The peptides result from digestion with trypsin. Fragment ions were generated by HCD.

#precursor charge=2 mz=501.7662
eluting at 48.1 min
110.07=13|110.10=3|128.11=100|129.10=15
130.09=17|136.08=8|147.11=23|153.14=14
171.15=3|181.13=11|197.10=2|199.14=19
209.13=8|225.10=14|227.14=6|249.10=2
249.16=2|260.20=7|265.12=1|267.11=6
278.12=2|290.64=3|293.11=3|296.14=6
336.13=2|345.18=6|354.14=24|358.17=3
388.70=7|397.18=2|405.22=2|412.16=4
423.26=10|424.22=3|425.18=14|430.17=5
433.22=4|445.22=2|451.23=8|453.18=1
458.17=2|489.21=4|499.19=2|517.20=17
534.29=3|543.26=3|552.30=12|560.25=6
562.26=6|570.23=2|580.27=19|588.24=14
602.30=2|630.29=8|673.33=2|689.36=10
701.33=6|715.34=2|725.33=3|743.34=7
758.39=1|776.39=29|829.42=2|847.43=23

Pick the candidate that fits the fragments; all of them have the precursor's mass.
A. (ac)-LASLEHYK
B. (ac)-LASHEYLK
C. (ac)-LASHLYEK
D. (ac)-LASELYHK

Best fit: B
Tally of matched b and y ions: 8 for A, 15 for B, 10 for C and 8 for D.

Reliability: 0.99
Annotated peaks: 128.11 a1, 776.39 y6, 354.14 int SHE, 847.43 y7, 147.11 y1, 580.27 b5, 199.14 a2, 130.09 y1-NH3, 517.20 int SHEY, 129.10 y1-H2O, 425.18 int ASHE, 225.10 int SH, 110.07 Imm-H, 552.30 y4, 689.36 y5, 423.26 y3, 451.23 b4, 209.13 b2-H2O, 136.08 Imm-Y, 743.34 b6, 260.20 y2, 388.70 y6^2, 267.11 int HE, 296.14 int ASH, 227.14 b2, 345.18 y5^2, 562.26 b5-H2O, 430.17 int HEY, 412.16 int HEY-H2O, 433.22 b4-H2O, 293.11 int EY, 725.33 b6-H2O, 534.29 y4-H2O, 424.22 y7^2, 290.64 b5^2, 543.26 int HEYL, 715.34 a6, 197.10 int SH-CO, 829.42 y7-H2O, 278.12 int ASH-H2O, 249.10 int HE-H2O, 336.13 int SHE-H2O, 265.12 int EY-CO, 758.39 y6-H2O